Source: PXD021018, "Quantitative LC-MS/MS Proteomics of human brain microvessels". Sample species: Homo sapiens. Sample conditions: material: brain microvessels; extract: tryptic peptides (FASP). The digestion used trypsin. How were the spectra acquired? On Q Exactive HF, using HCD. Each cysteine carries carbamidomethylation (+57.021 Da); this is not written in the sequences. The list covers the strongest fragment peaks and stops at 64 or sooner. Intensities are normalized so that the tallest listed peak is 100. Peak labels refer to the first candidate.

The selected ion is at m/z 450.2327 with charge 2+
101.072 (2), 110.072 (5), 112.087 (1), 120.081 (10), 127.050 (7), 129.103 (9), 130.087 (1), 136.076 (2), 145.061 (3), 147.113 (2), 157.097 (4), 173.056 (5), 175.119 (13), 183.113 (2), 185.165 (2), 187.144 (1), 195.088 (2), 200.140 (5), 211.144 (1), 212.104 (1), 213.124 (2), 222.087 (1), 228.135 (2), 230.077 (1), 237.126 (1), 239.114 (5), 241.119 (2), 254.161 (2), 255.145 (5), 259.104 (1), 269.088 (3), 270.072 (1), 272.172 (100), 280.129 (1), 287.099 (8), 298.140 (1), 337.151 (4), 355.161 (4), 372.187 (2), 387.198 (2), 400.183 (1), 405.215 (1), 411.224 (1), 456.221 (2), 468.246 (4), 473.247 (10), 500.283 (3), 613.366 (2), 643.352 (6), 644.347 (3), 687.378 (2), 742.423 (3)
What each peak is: {"immonium R-NH3": 112.087, "a2": 145.061, "b2": 173.056, "y1": 175.119, "int NL-CO": 200.140, "int NL": 228.135, "int DN": 230.077, "y2-H2O": 254.161, "y2-NH3": 255.145, "a3": 259.104, "b3-H2O": 269.088, "b3-NH3": 270.072, "y2": 272.172, "b3": 287.099, "a4": 372.187, "y3": 387.198, "b4": 400.183, "y4": 500.283, "y5": 613.366}
Match: GDNLLDPR
Estimated probability: 0.99
Monoisotopic mass: 898.4508 Da
Intensity explained: 61%
Cleavages seen: 6 of 7
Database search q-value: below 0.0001
Source protein: Laminin subunit beta-2 (LAMB2, P55268)
Species: Homo sapiens
Observed mass: 898.451 Da
Termini: one end was not made by the enzyme
Residues the ladder does not order: G1-D2